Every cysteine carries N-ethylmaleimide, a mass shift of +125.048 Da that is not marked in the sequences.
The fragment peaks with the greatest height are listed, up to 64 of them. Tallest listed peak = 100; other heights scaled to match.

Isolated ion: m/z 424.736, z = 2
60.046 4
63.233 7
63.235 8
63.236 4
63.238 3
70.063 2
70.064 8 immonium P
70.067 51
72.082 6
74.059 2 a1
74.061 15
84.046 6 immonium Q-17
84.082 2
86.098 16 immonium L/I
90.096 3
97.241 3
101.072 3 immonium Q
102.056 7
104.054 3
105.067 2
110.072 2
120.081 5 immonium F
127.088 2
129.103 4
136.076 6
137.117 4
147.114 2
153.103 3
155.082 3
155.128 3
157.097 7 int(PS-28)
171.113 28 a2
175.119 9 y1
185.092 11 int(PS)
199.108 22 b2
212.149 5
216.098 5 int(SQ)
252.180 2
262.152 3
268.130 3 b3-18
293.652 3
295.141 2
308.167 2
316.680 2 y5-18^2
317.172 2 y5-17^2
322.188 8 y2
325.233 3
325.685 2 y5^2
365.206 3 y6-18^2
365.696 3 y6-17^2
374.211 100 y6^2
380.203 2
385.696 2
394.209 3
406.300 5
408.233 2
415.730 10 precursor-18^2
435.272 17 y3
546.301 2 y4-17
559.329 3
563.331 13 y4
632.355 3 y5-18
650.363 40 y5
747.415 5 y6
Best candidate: TPSQIFR (99%)
Modified residues: none | Calculated monoisotopic mass: 847.4552 Da | Cleavages seen: 6 of 6 | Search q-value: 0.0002 | Taxon: Drosophila melanogaster | Order not shown by the fragments: none

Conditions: The biological material was derived from Drosophila melanogaster. Recorded for this sample: strain: S2R+; material: cells; silac mix: Hakai knockdown (heavy) vs lacZ control knockdown (light), forward. The sample was digested using trypsin. Instrument = Q Exactive Plus; fragmentation = HCD.